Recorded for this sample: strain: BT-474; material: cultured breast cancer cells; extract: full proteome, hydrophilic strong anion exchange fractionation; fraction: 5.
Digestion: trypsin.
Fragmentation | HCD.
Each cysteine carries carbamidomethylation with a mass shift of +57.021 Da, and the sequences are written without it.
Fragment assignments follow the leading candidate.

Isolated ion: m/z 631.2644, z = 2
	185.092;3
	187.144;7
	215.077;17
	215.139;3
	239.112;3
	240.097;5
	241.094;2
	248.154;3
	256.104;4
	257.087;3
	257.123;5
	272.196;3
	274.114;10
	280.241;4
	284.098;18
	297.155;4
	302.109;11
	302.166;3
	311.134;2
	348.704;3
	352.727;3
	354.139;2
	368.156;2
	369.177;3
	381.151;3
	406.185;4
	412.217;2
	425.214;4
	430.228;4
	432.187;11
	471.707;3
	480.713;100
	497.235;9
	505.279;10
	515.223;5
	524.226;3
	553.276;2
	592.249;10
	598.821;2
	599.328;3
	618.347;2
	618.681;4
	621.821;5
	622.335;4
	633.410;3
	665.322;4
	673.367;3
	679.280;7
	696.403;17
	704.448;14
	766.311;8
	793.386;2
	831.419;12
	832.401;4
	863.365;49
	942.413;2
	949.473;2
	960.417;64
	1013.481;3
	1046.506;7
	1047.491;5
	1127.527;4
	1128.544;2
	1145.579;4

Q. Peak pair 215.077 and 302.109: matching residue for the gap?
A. The gap equals 87.032 and corresponds to serine (S), which has a residue mass of 87.032.

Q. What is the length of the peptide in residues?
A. Length: 12 residues.

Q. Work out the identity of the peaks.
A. 185.092 -> int SP, 215.077 -> b2, 274.114 -> a3, 284.098 -> b3-H2O, 302.109 -> b3, 369.177 -> int SPPS, 381.151 -> b4-H2O, 406.185 -> y3, 432.187 -> y8(2+), 471.707 -> y9-H2O(2+), 480.713 -> y9(2+), 515.223 -> y10-H2O(2+), 524.226 -> y10(2+), 592.249 -> y5, 679.280 -> y6, 766.311 -> y7, 863.365 -> y8, 942.413 -> y9-H2O, 960.417 -> y9

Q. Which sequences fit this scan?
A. [Carbamyl]-GNSPPSSGEACR (99%)